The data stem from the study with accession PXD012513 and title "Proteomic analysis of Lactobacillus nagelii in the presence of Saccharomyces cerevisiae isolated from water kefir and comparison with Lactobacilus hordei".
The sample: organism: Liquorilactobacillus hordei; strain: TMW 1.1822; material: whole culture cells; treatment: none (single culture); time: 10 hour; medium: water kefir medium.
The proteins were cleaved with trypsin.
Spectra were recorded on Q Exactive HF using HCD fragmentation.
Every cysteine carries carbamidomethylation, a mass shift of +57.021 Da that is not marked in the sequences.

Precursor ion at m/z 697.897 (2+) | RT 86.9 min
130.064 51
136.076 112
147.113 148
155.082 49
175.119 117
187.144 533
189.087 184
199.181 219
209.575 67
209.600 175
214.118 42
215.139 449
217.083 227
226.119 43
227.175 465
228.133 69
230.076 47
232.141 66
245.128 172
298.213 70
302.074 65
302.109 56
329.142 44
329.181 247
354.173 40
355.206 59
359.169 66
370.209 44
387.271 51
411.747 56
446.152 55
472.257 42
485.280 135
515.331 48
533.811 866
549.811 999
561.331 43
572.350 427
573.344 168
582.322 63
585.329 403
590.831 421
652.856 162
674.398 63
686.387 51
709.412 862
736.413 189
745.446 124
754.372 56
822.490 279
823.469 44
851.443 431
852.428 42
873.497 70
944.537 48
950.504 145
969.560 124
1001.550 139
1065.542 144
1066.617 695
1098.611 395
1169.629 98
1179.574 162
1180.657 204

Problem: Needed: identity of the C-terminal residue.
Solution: Arginine, R.

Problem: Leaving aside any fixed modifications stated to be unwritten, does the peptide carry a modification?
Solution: Modifications to report: none.

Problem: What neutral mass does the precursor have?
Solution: The value is 1393.779 Da, the product of (m/z − 1.00728) and 2.

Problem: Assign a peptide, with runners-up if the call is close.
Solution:
1. TLNPFIHGGLLGR 99%

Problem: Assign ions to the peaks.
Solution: 175.119 = y1; 232.141 = y2; 515.331 = y5; 572.350 = y6; 709.412 = y7; 355.206 = y7++; 822.490 = y8; 411.747 = y8++; 969.560 = y9; 485.280 = y9++; 1066.617 = y10; 533.811 = y10++; 1180.657 = y11; 590.831 = y11++; 215.139 = b2; 329.181 = b3; 686.387 = b6; 582.322 = b11++; 187.144 = a2; 228.133 = int(LN); 245.128 = int(PF); 359.169 = int(NPF); 472.257 = int(LNPF)
Probable second peptide in the scan: LLAPGAQAITDVVK, charge 2, m/z 698.41; its peaks: 147.113 = y1; 227.175 = b2; 298.213 = b3; 745.446 = y7; 873.497 = y8; 944.537 = y9; 1098.611 = y11